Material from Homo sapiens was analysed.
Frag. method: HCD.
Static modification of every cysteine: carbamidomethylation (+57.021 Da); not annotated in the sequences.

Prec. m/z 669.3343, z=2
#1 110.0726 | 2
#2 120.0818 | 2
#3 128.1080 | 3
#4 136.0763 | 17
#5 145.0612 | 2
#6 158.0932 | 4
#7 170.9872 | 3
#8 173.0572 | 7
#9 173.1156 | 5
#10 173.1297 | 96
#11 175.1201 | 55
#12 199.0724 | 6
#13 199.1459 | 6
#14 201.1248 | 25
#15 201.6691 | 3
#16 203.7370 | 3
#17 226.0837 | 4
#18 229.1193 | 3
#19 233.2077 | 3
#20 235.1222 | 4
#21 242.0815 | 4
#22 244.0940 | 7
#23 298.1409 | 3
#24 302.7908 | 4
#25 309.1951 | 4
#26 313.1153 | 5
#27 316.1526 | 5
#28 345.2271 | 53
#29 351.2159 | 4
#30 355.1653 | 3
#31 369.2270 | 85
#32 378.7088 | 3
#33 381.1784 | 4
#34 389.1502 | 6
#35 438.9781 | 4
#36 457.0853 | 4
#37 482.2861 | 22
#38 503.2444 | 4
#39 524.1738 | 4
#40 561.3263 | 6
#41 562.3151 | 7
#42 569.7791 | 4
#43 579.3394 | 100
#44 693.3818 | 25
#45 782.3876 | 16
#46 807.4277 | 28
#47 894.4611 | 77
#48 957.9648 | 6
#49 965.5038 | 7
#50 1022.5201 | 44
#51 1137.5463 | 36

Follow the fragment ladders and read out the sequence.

Precursor m/z = 669.3343, charge = 2+, neutral mass = 1336.654 Da.

y fragments, read from the C-terminus, starting with one water and one proton (19.018):
y1 175.1201: +156.1023 = R
y3 345.2271: +170.1070 = a gap (could be A + V, or G + L/I, in either order)
y4 482.2861: +137.0590 = H
y5 579.3394: +97.0533 = P
y6 693.3818: +114.0424 = N
y7 807.4277: +114.0459 = N
y8 894.4611: +87.0334 = S
y9 965.5038: +71.0427 = A
y10 1022.5201: +57.0163 = G
y11 1137.5463: +115.0262 = D
From the last y ion up to MH+: 200.12 = a gap (could be L/I + S, or T + V, in either order)

With a proton (1.007) as the starting point, the b ladder from the N-terminus reads:
b2 201.1248: +200.1175 = a gap (could be L/I + S, or T + V, in either order)
b3 316.1526: +115.0278 = D

Result: [200.1175 Da]DGASNNPH[170.1070 Da]R, incomplete where a mass is shown.

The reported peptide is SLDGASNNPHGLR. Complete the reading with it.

The gap of 200.1175 is SL, calculated 200.116.
The gap of 170.1070 is GL, calculated 170.106.
Total: 1336.648 Da calculated, 1336.654 Da from the precursor.

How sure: secure, 99%
Fragment annotation:
mz,ion
579.3394,y5
173.1297,a2
894.4611,y8
175.1201,y1
345.2271,y3
1022.5201,y10
1137.5463,y11
807.4277,y7
693.3818,y6
201.1248,b2
482.2861,y4
965.5038,y9
173.0572,internal DG
562.3151,y5-NH3
244.0940,internal DGA
316.1526,b3
158.0932,y1-NH3
235.1222,internal PH
355.1653,b4-H2O
298.1409,b3-H2O
229.1193,internal LD
110.0726,imm H
145.0612,internal DG-CO